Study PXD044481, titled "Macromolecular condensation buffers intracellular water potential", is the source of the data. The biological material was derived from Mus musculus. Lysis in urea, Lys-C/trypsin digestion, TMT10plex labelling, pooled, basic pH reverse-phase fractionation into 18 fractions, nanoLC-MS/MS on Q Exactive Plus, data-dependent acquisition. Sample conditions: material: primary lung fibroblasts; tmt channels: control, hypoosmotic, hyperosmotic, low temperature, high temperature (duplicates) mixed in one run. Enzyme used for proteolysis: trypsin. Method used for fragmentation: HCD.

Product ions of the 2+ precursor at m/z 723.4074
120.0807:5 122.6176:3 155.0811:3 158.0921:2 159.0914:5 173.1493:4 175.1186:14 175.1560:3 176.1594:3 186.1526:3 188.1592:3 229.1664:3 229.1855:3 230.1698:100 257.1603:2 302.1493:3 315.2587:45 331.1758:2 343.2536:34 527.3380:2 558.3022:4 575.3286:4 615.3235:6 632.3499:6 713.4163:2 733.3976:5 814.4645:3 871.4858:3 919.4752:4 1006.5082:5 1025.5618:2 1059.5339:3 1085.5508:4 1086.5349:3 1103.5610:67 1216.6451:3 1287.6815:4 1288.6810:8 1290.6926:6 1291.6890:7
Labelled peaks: {"175.12": "y1 +R", "575.33": "y5", "632.35": "y6 +G", "733.40": "y7 +T", "919.48": "y8 +W", "1006.51": "y9 +S", "1103.56": "y10 +P", "343.25": "b1 +[TMT6plex]-I", "527.34": "b3 +PS", "713.42": "b4 +W", "814.46": "b5 +T", "871.49": "b6 +G", "1025.56": "b8 +PG", "158.09": "y1-NH3", "257.16": "y2-NH3", "558.30": "y5-NH3", "615.32": "y6-NH3", "1085.55": "y10-H2O", "1086.53": "y10-NH3", "315.26": "a1", "155.08": "int GP", "302.15": "int PGF", "120.08": "imm F", "159.09": "imm W", "230.17": "whole tag"}
Hits: {"[TMT6plex]-IPSWTGPGFVR": 0.99}
Elemental formula: C66[13C]4H105N16[15N]O16; Calculated monoisotopic mass: 1444.8030 Da; Mass error: -1.9 ppm; Backbone bonds with an ion: 8 of 10; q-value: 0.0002; Source protein: Laminin subunit beta-1 (Lamb1, P02469); Measured neutral mass: 1444.800 Da